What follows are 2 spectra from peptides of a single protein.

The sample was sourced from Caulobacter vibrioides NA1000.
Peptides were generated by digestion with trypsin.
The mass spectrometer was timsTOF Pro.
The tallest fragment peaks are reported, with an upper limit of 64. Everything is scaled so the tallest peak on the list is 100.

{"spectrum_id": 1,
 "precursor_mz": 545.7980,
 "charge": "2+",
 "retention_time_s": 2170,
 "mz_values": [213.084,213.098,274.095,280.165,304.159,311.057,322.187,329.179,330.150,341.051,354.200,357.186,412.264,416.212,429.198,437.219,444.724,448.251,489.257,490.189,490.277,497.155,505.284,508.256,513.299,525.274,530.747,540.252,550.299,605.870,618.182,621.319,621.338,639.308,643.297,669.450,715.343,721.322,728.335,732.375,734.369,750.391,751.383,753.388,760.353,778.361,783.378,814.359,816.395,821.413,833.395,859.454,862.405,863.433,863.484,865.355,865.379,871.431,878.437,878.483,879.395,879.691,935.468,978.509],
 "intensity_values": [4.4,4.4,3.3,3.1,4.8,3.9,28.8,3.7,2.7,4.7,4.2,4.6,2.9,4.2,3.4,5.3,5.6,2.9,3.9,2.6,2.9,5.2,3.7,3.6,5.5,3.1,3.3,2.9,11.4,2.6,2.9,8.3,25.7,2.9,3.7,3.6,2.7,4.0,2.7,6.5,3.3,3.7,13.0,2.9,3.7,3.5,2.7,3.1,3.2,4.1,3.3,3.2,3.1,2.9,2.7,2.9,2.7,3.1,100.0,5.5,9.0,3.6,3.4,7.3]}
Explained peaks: 322.19 -> y2, 437.22 -> y3, 550.30 -> y4, 621.34 -> y5, 750.39 -> y6, 821.41 -> y7, 878.44 -> y8, 489.26 -> y9²⁺, 732.38 -> y6-H2O, 429.20 -> internal EALD
Call: IVGAEALDFR
Posterior probability: 99%

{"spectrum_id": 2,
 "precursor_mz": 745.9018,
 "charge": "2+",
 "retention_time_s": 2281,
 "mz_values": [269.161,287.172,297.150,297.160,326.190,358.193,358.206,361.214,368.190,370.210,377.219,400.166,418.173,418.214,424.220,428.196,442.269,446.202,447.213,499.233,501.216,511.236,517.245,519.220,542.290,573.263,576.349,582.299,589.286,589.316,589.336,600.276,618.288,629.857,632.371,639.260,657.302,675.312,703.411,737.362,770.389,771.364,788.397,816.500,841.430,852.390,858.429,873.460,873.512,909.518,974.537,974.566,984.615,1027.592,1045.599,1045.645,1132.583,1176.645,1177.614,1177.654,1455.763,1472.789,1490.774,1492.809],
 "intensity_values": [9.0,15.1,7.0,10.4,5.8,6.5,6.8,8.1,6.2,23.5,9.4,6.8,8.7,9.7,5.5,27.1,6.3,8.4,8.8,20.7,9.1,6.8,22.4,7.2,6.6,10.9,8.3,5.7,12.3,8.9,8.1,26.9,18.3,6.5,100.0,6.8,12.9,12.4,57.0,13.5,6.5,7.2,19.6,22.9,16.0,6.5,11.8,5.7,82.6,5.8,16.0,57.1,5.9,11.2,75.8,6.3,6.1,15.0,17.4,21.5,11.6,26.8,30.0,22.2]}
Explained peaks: 361.21 -> y3, 632.37 -> y6, 703.41 -> y7, 816.50 -> y8, 873.51 -> y9, 974.57 -> y10, 1045.60 -> y11, 1176.65 -> y12, 446.20 -> b5, 517.25 -> b6, 618.29 -> b7, 675.31 -> b8, 788.40 -> b9, 1027.59 -> y11-H2O, 629.86 -> y13-NH3²⁺, 297.16 -> b4-H2O, 428.20 -> b5-H2O, 499.23 -> b6-H2O, 600.28 -> b7-H2O, 657.30 -> b8-H2O, 770.39 -> b9-H2O, 841.43 -> b10-H2O, 418.21 -> a5, 1177.65 -> y12 isotope
Call: GGTVMATGLAGTIVSR
Posterior probability: 99%

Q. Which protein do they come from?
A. Photosystem II stability/assembly factor-like protein (CCNA_00534, A0A0H3C720).

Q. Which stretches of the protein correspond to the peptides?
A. IVGAEALDFR (73-82), GGTVMATGLAGTIVSR (287-302).

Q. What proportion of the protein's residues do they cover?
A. 26 out of 340 residues (8%).